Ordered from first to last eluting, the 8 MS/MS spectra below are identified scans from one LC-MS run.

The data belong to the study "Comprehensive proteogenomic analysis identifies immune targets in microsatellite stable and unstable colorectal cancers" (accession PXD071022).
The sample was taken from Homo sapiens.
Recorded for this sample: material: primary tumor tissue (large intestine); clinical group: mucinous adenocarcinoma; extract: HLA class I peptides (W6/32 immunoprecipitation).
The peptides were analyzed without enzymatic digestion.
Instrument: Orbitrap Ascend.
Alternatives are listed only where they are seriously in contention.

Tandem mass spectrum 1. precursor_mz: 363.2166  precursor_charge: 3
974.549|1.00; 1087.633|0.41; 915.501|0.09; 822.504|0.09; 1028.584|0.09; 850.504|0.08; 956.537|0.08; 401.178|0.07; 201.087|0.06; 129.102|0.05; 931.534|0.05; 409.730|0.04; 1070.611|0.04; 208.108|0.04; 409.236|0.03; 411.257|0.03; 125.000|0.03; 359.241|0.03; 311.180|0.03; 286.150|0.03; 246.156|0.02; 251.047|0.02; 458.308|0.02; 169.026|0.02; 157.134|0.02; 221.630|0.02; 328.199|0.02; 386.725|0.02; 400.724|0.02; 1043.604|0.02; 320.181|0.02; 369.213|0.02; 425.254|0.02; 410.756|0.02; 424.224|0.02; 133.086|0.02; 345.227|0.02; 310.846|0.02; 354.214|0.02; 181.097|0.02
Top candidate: RERSTVARI (90%)
Ions assigned:
1087.63 p
956.54 b8
931.53 y8
359.24 y3
311.18 y8^3
286.15 b2
458.31 y4
221.63 b3^2
400.72 b7^2

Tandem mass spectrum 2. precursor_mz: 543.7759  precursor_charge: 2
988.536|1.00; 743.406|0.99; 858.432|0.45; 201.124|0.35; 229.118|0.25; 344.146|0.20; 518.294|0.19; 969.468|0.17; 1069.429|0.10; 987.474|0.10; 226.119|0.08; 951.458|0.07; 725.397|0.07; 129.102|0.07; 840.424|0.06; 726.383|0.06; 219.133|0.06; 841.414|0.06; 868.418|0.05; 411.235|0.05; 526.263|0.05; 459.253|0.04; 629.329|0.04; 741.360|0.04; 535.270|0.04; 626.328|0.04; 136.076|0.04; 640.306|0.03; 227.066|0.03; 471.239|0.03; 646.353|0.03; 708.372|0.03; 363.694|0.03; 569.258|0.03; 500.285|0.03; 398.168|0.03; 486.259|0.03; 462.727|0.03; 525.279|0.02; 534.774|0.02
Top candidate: VEDPQGKNTV (99%)
Ions assigned:
743.41 y7
858.43 y8
201.12 a2
229.12 b2
344.15 b3
518.29 y5
969.47 b9
987.47 y9
226.12 internal PQ
951.46 b9-H2O
725.40 y7-H2O
840.42 y8-H2O
726.38 y7-NH3
219.13 y2
841.41 y8-NH3
868.42 b8
411.24 internal PQGK
629.33 y6-NH3
626.33 internal PQGKNT
646.35 y6
363.69 y7-NH3^2
569.26 b5
500.29 y5-H2O
398.17 internal DPQG
525.28 internal PQGKN
534.77 p-H2O^2

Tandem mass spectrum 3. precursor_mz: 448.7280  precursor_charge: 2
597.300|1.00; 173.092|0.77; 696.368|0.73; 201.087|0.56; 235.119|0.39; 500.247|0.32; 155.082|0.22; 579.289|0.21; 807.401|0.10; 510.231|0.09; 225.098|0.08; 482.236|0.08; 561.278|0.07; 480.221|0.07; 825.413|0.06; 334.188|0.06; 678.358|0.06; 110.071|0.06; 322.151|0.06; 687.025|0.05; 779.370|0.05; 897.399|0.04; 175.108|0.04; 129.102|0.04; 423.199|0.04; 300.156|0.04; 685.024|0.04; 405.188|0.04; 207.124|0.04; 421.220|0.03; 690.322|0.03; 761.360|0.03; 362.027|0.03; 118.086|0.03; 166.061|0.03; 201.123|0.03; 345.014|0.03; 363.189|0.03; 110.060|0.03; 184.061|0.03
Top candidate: AEVPHSTGV (99%)
Ions assigned:
597.30 y6
173.09 a2
696.37 y7
201.09 b2
235.12 internal PH
500.25 y5
579.29 y6-H2O
807.40 y8-H2O
225.10 internal HS
482.24 y5-H2O
480.22 internal PHSTG
825.41 y8
334.19 internal VPH
678.36 y7-H2O
110.07 imm H
322.15 internal PHS
779.37 b8
175.11 y2
423.20 internal PHST
300.16 b3
207.12 internal PH-CO
421.22 internal VPHS
761.36 b8-H2O
118.09 y1
363.19 y4

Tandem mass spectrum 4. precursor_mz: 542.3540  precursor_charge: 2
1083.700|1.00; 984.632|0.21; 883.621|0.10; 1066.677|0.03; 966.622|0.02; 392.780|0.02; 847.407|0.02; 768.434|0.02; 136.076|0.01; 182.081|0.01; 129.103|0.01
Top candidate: AEVRKIIRV (90%)
Ions assigned:
1083.70 p
883.62 y7
966.62 b8
392.78 y6^2

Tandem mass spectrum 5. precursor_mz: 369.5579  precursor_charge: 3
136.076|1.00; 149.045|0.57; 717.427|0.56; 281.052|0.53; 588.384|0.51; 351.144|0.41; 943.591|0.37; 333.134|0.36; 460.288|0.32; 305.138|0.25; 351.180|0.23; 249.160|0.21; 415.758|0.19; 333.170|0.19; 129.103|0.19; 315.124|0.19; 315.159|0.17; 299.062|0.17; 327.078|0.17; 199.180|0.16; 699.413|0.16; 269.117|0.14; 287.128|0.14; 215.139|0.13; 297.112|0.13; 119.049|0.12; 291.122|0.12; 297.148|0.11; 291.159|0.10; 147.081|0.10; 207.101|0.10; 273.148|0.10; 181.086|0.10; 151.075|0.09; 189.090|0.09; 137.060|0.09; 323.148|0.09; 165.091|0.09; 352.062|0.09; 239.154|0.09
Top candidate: YLLEKSRVV (90%) / YLIEKSRVV (5%)
The I/L forms fit the peaks equally well.
Ions assigned for the first candidate:
136.08 imm Y
717.43 y6
588.38 y5
943.59 y8
460.29 y4
249.16 a2
415.76 y7^2
699.41 y6-H2O

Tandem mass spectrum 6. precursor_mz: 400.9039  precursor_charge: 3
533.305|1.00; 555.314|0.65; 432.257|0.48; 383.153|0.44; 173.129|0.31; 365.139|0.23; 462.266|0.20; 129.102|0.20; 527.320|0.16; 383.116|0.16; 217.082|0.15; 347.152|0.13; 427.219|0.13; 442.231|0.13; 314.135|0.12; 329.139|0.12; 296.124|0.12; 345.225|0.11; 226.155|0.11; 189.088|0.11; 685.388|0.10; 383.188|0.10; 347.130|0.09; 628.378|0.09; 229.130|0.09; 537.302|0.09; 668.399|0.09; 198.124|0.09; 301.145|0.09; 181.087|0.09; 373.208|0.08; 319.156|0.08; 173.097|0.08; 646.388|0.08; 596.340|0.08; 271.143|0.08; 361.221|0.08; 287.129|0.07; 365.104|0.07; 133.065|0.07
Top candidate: KPSELLTSVRA (99%)
Ions assigned:
533.31 y5
555.31 b5
432.26 y4
527.32 a5
217.08 internal SE
427.22 internal PSEL
442.23 b4
314.14 internal PSE
296.12 internal PSE-H2O
345.23 y3
226.16 b2
189.09 internal TS
628.38 y6-H2O
229.13 y2-NH3
537.30 b5-H2O
668.40 b6
646.39 y6

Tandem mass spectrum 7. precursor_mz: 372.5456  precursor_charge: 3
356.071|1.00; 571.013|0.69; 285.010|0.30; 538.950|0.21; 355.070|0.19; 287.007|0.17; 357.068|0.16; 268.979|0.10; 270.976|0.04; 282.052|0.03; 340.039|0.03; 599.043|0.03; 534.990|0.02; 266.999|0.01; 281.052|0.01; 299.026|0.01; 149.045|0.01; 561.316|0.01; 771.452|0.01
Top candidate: SEKPLWRTV (90%)
Ions assigned:
561.32 y4
771.45 y6

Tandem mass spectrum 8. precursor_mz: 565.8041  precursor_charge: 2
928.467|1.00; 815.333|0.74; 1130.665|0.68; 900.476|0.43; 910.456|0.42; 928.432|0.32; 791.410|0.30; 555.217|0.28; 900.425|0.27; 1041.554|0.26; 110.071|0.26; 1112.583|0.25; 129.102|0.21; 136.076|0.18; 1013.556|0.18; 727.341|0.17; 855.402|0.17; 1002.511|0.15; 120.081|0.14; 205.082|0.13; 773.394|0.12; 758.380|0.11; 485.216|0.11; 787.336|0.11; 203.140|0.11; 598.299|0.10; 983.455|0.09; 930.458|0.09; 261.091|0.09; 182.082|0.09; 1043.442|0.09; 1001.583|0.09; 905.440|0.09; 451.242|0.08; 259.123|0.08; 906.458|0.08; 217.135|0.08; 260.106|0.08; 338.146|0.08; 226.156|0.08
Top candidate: KPFFSPSHIA (99%)
Ions assigned:
928.47 b8
900.48 a8
910.46 b8-H2O
791.41 b7
1041.55 b9
110.07 imm H
1013.56 a9
1002.51 y9
120.08 imm F
773.39 b7-H2O
758.38 y7
203.14 y2
226.16 b2